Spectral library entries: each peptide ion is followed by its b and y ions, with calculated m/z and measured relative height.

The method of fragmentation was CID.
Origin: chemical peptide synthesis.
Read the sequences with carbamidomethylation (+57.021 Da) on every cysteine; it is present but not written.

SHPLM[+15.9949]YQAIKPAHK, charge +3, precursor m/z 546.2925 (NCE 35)
178.11 0.3 (y3²⁺)
218.12 0.1 (b4²⁺)
225.10 23.7 (b2)
284.17 0.4 (y2)
290.68 0.1 (y5²⁺)
322.15 0.3 (b3)
347.22 0.3 (y6²⁺)
355.21 0.2 (y3)
373.17 0.7 (b6²⁺)
382.74 0.2 (y7²⁺)
435.24 0.7 (b4)
437.20 1.2 (b7²⁺)
446.77 1.4 (y8²⁺)
452.26 3.4 (y4)
472.72 1.5 (b8²⁺)
528.30 6.4 (y9²⁺)
529.26 2.3 (b9²⁺)
580.36 1.7 (y5)
582.27 1.1 (b5)
593.31 1.1 (b10²⁺)
601.82 1.0 (y10²⁺)
658.36 1.2 (y11²⁺)
677.35 0.7 (b12²⁺)
693.44 1.3 (y6)
706.89 100.0 (y12²⁺)
745.88 4.6 (b13²⁺)
764.48 1.7 (y7)
775.42 0.4 (y13²⁺)
873.39 0.4 (b7)
892.54 0.3 (y8)
944.43 0.9 (b8)
1055.60 0.4 (y9)
1057.51 1.0 (b9)
1185.61 0.1 (b10)
1202.64 0.1 (y10)
1353.70 0.1 (b12)

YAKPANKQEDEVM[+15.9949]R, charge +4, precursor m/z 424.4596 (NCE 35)
161.58 1.4 (y2²⁺)
175.12 6.7 (y1)
182.10 0.1 (b3²⁺)
211.12 9.0 (y3²⁺)
235.11 16.5 (b2)
258.48 18.9 (b7³⁺)
266.15 5.0 (b5²⁺)
275.64 0.5 (y4²⁺)
301.17 3.9 (b8³⁺)
322.15 65.4 (y2)
323.17 12.0 (b6²⁺)
333.15 2.3 (y5²⁺)
344.18 3.5 (b9³⁺)
363.20 3.1 (b3)
382.52 85.1 (b10³⁺)
387.22 2.4 (b7²⁺)
388.85 1.9 (y9³⁺)
397.67 1.4 (y6²⁺)
412.53 2.0 (y10³⁺)
425.54 0.1 (b11³⁺)
444.88 9.1 (y11³⁺)
451.25 4.9 (b8²⁺)
458.56 8.8 (b12³⁺)
460.26 3.9 (b4)
461.70 1.2 (y7²⁺)
487.58 100.0 (y12³⁺)
515.77 9.7 (b9²⁺)
525.75 4.9 (y8²⁺)
531.29 2.4 (b5)
550.27 21.0 (y4)
573.28 32.1 (b10²⁺)
582.77 14.3 (y9²⁺)
618.29 1.7 (y10²⁺)
637.80 45.1 (b11²⁺)
645.34 1.7 (b6)
665.29 3.1 (y5)
666.81 77.6 (y11²⁺)
687.34 3.8 (b12²⁺)
766.38 0.7 (y13²⁺)
773.43 0.4 (b7)
794.33 0.5 (y6)
901.49 0.1 (b8)
922.39 0.5 (y7)
1050.49 0.1 (y8)

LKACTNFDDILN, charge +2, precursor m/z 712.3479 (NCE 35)
242.19 6.7 (b2)
246.14 21.7 (y2)
313.22 1.5 (b3)
359.23 2.9 (y3)
418.21 0.3 (b7²⁺)
473.25 6.8 (b4)
474.26 3.3 (y4)
533.24 8.2 (b9²⁺)
574.30 11.2 (b5)
589.78 38.5 (b10²⁺)
646.32 61.1 (b11²⁺)
655.81 3.0 (y11²⁺)
688.34 11.4 (b6)
736.35 6.6 (y6)
835.41 16.5 (b7)
850.39 6.6 (y7)
950.44 12.3 (b8)
951.44 10.0 (y8)
1065.47 20.8 (b9)
1111.47 1.9 (y9)
1178.55 100.0 (b10)
1182.51 10.4 (y10)
1291.64 48.1 (b11)
1310.60 0.3 (y11)

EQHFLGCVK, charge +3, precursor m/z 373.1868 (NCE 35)
147.11 6.0 (y1)
198.09 0.1 (b3²⁺)
203.61 1.4 (y3²⁺)
232.12 9.2 (y4²⁺)
246.18 4.2 (y2)
258.11 1.9 (b2)
271.62 0.3 (b4²⁺)
288.66 1.4 (y5²⁺)
328.16 1.1 (b5²⁺)
395.17 2.4 (b3)
406.21 16.1 (y3)
430.73 5.2 (y7²⁺)
436.69 0.1 (b7²⁺)
463.23 100.0 (y4)
486.22 1.6 (b8²⁺)
494.76 0.7 (y8²⁺)
576.32 0.6 (y5)
723.39 0.1 (y6)

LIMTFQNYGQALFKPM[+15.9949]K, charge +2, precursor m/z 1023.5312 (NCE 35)
294.15 3.2 (y2)
358.22 2.6 (b3)
391.20 58.3 (y3)
459.26 8.0 (b4)
518.29 3.1 (y9²⁺)
519.30 41.5 (y4)
606.33 5.3 (b5)
656.84 1.9 (y11²⁺)
666.36 38.0 (y5)
720.87 6.2 (y12²⁺)
734.39 11.1 (b6)
779.45 31.7 (y6)
794.40 27.5 (y13²⁺)
828.43 6.7 (b14²⁺)
844.93 56.2 (y14²⁺)
848.43 11.7 (b7)
850.49 28.8 (y7)
876.96 7.4 (b15²⁺)
910.45 100.0 (y15²⁺)
950.48 4.9 (b16²⁺)
966.99 12.1 (y16²⁺)
978.54 13.1 (y8)
1011.50 16.2 (b8)
1035.57 40.8 (y9)
1068.52 4.3 (b9)
1196.58 16.1 (b10)
1198.63 41.1 (y10)
1267.61 27.9 (b11)
1312.67 63.2 (y11)
1380.70 27.7 (b12)
1440.73 38.7 (y12)
1527.77 29.2 (b13)
1587.80 16.2 (y13)
1655.86 20.8 (b14)
1688.85 10.7 (y14)
1752.91 2.5 (b15)
1819.89 3.4 (y15)
1899.95 3.4 (b16)

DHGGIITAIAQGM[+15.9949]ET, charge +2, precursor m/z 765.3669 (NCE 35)
249.11 1.6 (y2)
253.09 1.4 (b2)
310.11 0.5 (b3)
367.14 0.9 (b4)
383.20 0.2 (b8²⁺)
396.14 1.8 (y3)
439.74 0.2 (b9²⁺)
453.16 10.2 (y4)
475.26 0.3 (b10²⁺)
480.22 8.5 (b5)
539.29 0.2 (b11²⁺)
567.80 1.2 (b12²⁺)
581.22 21.9 (y5)
593.30 23.8 (b6)
641.32 6.7 (b13²⁺)
652.26 79.0 (y6)
694.35 11.3 (b7)
705.84 28.4 (b14²⁺)
836.38 10.6 (y8)
878.47 100.0 (b9)
937.43 22.9 (y9)
949.51 38.0 (b10)
1050.51 8.4 (y10)
1077.57 38.0 (b11)
1134.59 4.0 (b12)
1163.60 0.7 (y11)
1220.62 0.3 (y12)
1277.64 0.9 (y13)
1281.63 7.6 (b13)

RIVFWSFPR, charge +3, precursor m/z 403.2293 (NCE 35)
175.12 7.6 (y1)
185.13 0.9 (b3²⁺)
210.12 8.9 (y3²⁺)
253.64 34.9 (y4²⁺)
258.67 3.1 (b4²⁺)
270.19 2.2 (b2)
272.17 42.5 (y2)
346.68 39.4 (y5²⁺)
351.71 95.1 (b5²⁺)
369.26 19.2 (b3)
395.22 49.2 (b6²⁺)
419.24 58.7 (y3)
420.21 20.3 (y6²⁺)
468.76 12.2 (b7²⁺)
506.27 100.0 (y4)
516.33 56.8 (b4)
517.28 17.7 (b8²⁺)
526.29 0.8 (y8²⁺)
692.35 7.3 (y5)
702.41 21.4 (b5)
789.44 5.2 (b6)
839.42 0.3 (y6)
936.51 0.4 (b7)
938.49 0.1 (y7)

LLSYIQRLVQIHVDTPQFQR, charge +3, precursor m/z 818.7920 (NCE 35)
303.18 1.1 (y2)
314.21 2.7 (b3)
338.18 0.8 (y5²⁺)
388.71 0.8 (y6²⁺)
437.76 1.9 (b7²⁺)
446.22 0.4 (y7²⁺)
450.25 2.8 (y3)
477.27 1.8 (b4)
494.30 1.7 (b8²⁺)
543.84 4.1 (b9²⁺)
564.28 33.2 (y9²⁺)
578.30 2.0 (y4)
590.35 2.8 (b5)
607.87 22.0 (b10²⁺)
620.83 8.8 (y10²⁺)
664.41 7.8 (b11²⁺)
675.36 39.3 (y5)
684.85 3.4 (y11²⁺)
732.94 68.3 (b12²⁺)
734.39 17.2 (y12²⁺)
776.40 54.4 (y6)
782.47 30.7 (b13²⁺)
790.93 4.7 (y13²⁺)
839.99 31.8 (b14²⁺)
868.98 6.6 (y14²⁺)
874.51 9.6 (b7)
890.51 8.8 (b15²⁺)
891.43 100.0 (y7)
933.01 10.5 (y15²⁺)
939.04 0.7 (b16²⁺)
987.60 9.2 (b8)
989.55 9.7 (y16²⁺)
990.50 84.7 (y8)
1003.07 7.1 (b17²⁺)
1071.08 9.7 (y17²⁺)
1076.60 3.3 (b18²⁺)
1086.67 23.4 (b9)
1127.56 34.4 (y9)
1171.14 1.9 (y19²⁺)
1214.73 21.4 (b10)
1240.64 6.3 (y10)
1327.81 49.0 (b11)
1368.70 2.8 (y11)
1464.87 0.5 (b12)
1467.77 0.6 (y12)
1580.85 0.2 (y13)
1678.96 0.7 (b14)
1780.01 0.6 (b15)

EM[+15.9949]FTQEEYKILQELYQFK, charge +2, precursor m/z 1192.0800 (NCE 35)
422.24 10.4 (y3)
424.15 1.5 (b3)
525.20 1.3 (b4)
585.30 32.1 (y4)
591.33 1.5 (y9²⁺)
653.26 3.9 (b5)
655.38 1.0 (y10²⁺)
658.30 1.5 (b10²⁺)
698.39 35.2 (y5)
714.84 0.8 (b11²⁺)
736.91 2.0 (y11²⁺)
778.87 0.9 (b12²⁺)
782.30 5.8 (b6)
801.43 2.5 (y12²⁺)
827.43 36.5 (y6)
843.39 7.8 (b13²⁺)
865.95 5.4 (y13²⁺)
899.93 3.2 (b14²⁺)
911.35 9.9 (b7)
929.98 5.8 (y14²⁺)
955.49 40.8 (y7)
980.51 28.6 (y15²⁺)
981.46 6.4 (b15²⁺)
1045.49 15.7 (b16²⁺)
1054.04 50.7 (y16²⁺)
1068.57 100.0 (y8)
1074.41 11.4 (b8)
1119.03 10.6 (b17²⁺)
1127.56 37.0 (y17²⁺)
1181.66 54.3 (y9)
1202.50 3.0 (b9)
1309.75 49.2 (y10)
1315.59 30.2 (b10)
1428.67 23.8 (b11)
1472.81 48.8 (y11)
1556.73 12.4 (b12)
1601.86 37.2 (y12)
1685.77 12.9 (b13)
1730.90 21.7 (y13)
1798.86 13.9 (b14)
1858.96 8.1 (y14)
1960.01 4.8 (y15)
1961.92 12.1 (b15)

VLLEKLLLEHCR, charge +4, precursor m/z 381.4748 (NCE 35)
158.07 0.1 (y3³⁺)
168.08 0.1 (y2²⁺)
175.12 0.1 (y1)
201.09 0.1 (y4³⁺)
213.16 5.6 (b2)
236.61 0.7 (y3²⁺)
276.48 0.2 (y6³⁺)
292.19 0.3 (b5²⁺)
301.13 0.2 (y4²⁺)
314.17 2.2 (y7³⁺)
326.24 0.3 (b3)
335.15 6.3 (y2)
348.74 0.1 (b6²⁺)
356.87 0.8 (y8³⁺)
357.67 2.2 (y5²⁺)
396.92 0.2 (b10³⁺)
399.89 1.0 (y9³⁺)
405.28 0.1 (b7²⁺)
414.21 2.1 (y6²⁺)
437.58 100.0 (y10³⁺)
450.26 0.3 (b11³⁺)
455.29 0.4 (b4)
461.82 0.1 (b8²⁺)
470.76 1.6 (y7²⁺)
472.21 0.7 (y3)
475.27 40.6 (y11³⁺)
526.34 0.1 (b9²⁺)
534.80 3.2 (y8²⁺)
583.38 0.4 (b5)
599.32 2.6 (y9²⁺)
601.25 0.4 (y4)
655.87 0.3 (y10²⁺)
674.89 0.1 (b11²⁺)
696.47 0.1 (b6)
712.41 0.1 (y11²⁺)
714.34 0.1 (y5)
809.55 0.1 (b7)
827.42 0.1 (y6)
922.63 0.1 (b8)
940.50 0.1 (y7)

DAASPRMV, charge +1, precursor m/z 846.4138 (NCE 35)
249.13 0.1 (y2)
258.11 0.1 (b3)
345.14 0.2 (b4)
405.23 0.4 (y3)
442.19 0.2 (b5)
502.28 5.6 (y4)
589.31 1.5 (y5)
598.29 7.1 (b6)
660.35 2.3 (y6)
729.33 3.0 (b7)
731.39 100.0 (y7)

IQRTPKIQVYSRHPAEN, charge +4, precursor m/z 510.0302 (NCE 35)
242.15 0.9 (b2)
242.15 0.9 (b6³⁺)
250.15 0.1 (b4²⁺)
262.10 2.1 (y2)
279.85 0.1 (b7³⁺)
284.13 0.3 (y5²⁺)
322.53 0.4 (b8³⁺)
325.15 0.1 (y8³⁺)
333.14 0.4 (y3)
358.18 0.5 (y9³⁺)
362.73 1.7 (b6²⁺)
398.25 0.7 (b3)
400.86 0.7 (y10³⁺)
405.70 1.0 (y7²⁺)
409.91 0.4 (b10³⁺)
419.27 3.2 (b7²⁺)
430.19 10.6 (y4)
438.92 1.3 (b11³⁺)
481.26 3.1 (y12³⁺)
483.30 3.8 (b8²⁺)
487.23 2.0 (y8²⁺)
490.96 7.6 (b12³⁺)
499.30 4.3 (b4)
513.61 0.2 (y13³⁺)
532.83 4.7 (b9²⁺)
536.64 100.0 (b13³⁺)
536.76 100.0 (y9²⁺)
547.29 0.3 (y14³⁺)
567.25 0.5 (y5)
568.99 4.1 (b14³⁺)
592.67 21.3 (b15³⁺)
596.35 0.4 (b5)
599.32 1.4 (y15³⁺)
600.79 1.5 (y10²⁺)
614.36 1.3 (b10²⁺)
642.01 3.8 (y16³⁺)
657.33 2.7 (y11²⁺)
657.88 2.7 (b11²⁺)
721.38 0.3 (y12²⁺)
723.35 0.4 (y6)
724.45 2.9 (b6)
735.93 8.1 (b12²⁺)
769.91 0.3 (y13²⁺)
804.46 4.1 (b13²⁺)
810.39 1.1 (y7)
820.43 0.3 (y14²⁺)
837.53 0.5 (b7)
888.51 1.4 (b15²⁺)
965.59 0.1 (b8)
973.45 0.2 (y8)
1064.66 0.1 (b9)
1072.52 0.1 (y9)
1200.58 0.1 (y10)
1227.72 0.1 (b10)

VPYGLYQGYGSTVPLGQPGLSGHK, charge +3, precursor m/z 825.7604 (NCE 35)
271.16 0.1 (y5²⁺)
284.17 0.3 (y2)
299.67 0.2 (y6²⁺)
341.19 0.4 (y3)
348.20 1.2 (y7²⁺)
360.19 0.5 (b3)
412.22 0.2 (y8²⁺)
417.21 0.3 (b4)
428.23 1.6 (y4)
440.74 1.4 (y9²⁺)
497.28 0.4 (y10²⁺)
530.30 3.4 (b5)
541.31 0.9 (y5)
545.80 55.6 (y11²⁺)
595.34 3.0 (y12²⁺)
598.33 1.4 (y6)
645.86 0.8 (y13²⁺)
689.38 0.9 (y14²⁺)
693.36 3.6 (b6)
695.38 30.4 (y7)
799.42 5.9 (y16²⁺)
878.44 5.3 (b8)
880.46 16.5 (y9)
993.55 3.8 (y10)
1041.50 8.8 (b9)
1090.60 100.0 (y11)
1098.53 12.6 (b10)
1185.56 2.1 (b11)
1188.60 1.6 (y23²⁺)
1189.67 3.0 (y12)
1286.61 8.3 (b12)
1290.72 0.6 (y13)
1377.75 0.1 (y14)
1385.67 22.7 (b13)
1434.77 0.2 (y15)
1482.73 0.1 (b14)
1595.81 0.4 (b15)
1597.83 0.2 (y16)
1652.83 0.5 (b16)

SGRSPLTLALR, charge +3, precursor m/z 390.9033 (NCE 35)
145.06 0.6 (b2)
151.08 0.1 (b3²⁺)
175.12 9.7 (y1)
180.12 0.7 (y3²⁺)
194.60 0.5 (b4²⁺)
236.67 29.7 (y4²⁺)
243.13 6.6 (b5²⁺)
287.19 54.0 (y5²⁺)
288.20 33.3 (y2)
299.67 62.3 (b6²⁺)
301.16 4.6 (b3)
343.73 0.4 (y6²⁺)
350.19 61.8 (b7²⁺)
359.24 100.0 (y3)
406.73 42.7 (b8²⁺)
435.77 1.7 (y8²⁺)
442.25 25.5 (b9²⁺)
472.32 62.1 (y4)
485.25 2.9 (b5)
513.82 1.0 (y9²⁺)
542.34 4.9 (y10²⁺)
573.37 58.2 (y5)
598.33 32.4 (b6)
686.46 0.8 (y6)
699.38 13.7 (b7)
812.46 0.4 (b8)
883.50 0.1 (b9)